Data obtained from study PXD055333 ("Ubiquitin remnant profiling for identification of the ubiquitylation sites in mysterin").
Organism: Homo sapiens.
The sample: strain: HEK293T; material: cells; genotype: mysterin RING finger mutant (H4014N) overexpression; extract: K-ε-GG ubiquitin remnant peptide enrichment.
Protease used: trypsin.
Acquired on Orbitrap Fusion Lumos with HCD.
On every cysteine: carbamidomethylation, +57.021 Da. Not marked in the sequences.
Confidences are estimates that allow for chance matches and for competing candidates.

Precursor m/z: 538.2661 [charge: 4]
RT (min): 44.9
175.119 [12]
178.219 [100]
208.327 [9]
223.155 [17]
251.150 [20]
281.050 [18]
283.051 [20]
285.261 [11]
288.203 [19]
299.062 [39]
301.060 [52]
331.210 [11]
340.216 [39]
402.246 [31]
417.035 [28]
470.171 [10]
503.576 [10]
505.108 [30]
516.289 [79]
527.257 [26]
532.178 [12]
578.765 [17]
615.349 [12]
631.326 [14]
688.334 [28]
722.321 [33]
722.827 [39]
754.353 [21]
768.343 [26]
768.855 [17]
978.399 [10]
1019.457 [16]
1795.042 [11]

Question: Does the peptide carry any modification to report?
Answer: Yes, list a diglycine remnant of ubiquitin on K3.

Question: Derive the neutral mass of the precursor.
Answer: Evaluating 4 × (m/z − 1.00728) gives 2149.035 Da.

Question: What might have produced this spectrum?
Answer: HIK[GG]TLSEAHEDCVNNIR
ID confidence: 99%
Alternatives: none in contention

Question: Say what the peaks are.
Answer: y4 (516.289), y12++ isotope (722.827), y12++ (722.321), y3 (402.246), b11++ (688.334), b12++ (768.343), b2 (251.150), y2 (288.203), a2 (223.155), y9++ (578.765), y8 (1019.457), y1 (175.119)